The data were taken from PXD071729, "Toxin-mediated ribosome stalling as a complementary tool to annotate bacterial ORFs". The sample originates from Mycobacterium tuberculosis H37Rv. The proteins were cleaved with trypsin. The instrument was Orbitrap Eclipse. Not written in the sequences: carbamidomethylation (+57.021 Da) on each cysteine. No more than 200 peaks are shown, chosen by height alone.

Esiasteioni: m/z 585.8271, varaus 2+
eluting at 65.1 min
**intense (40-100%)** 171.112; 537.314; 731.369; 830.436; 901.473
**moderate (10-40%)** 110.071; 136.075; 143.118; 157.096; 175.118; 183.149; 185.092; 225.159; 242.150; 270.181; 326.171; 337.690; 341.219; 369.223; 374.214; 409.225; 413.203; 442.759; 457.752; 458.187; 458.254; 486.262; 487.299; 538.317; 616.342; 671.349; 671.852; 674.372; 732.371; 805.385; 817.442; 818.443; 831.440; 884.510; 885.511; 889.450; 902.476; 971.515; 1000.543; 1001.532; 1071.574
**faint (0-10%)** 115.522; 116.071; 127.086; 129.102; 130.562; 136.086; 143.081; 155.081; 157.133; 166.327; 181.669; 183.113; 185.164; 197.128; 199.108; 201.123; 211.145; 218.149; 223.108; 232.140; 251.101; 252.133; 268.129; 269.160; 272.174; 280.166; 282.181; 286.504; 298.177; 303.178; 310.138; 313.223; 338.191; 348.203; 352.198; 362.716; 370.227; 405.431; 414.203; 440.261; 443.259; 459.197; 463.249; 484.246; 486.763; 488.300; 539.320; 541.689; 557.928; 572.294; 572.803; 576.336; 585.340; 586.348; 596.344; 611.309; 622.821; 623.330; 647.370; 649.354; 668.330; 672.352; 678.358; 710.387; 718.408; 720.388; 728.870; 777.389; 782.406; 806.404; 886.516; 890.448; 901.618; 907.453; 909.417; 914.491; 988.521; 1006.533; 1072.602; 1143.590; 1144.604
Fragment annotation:
* 175.118 = y1 +R
* 232.140 = y2 +G
* 303.178 = y3 +A
* 374.214 = y4 +A
* 487.299 = y5 +I
* 616.342 = y6 +E
* 731.369 = y7 +D
* 830.436 = y8 +V
* 901.473 = y9 +A
* 1000.543 = y10 +V
* 1071.574 = y11 +A
* 171.112 = b2 +VA
* 270.181 = b3 +V
* 341.219 = b4 +A
* 143.118 = a2
* 313.223 = a4
* 242.150 = int. AVA
* 488.300 = y5 isotope
* 732.371 = y7 isotope
* 831.440 = y8 isotope
* 902.476 = y9 isotope
Potential peptides:
#1 VAVAVDEIAAGR, high, 99%
Theoretical neutral mass: 1169.6404 Da
Mass error: -0.7 ppm
Explained intensity: 36%
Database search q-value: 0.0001
Protein: Salicylate synthase (mbtI, P9WFX1)
Species: Mycobacterium tuberculosis
Another precursor seems to contribute: SPLDPTSGDPLHPAPPR (3+, m/z 585.30): b2 185.092, b3 298.177, y3 369.223, b4 413.203, y4 440.261, y5 537.314, y6 674.372, y8 884.510, y11 1143.590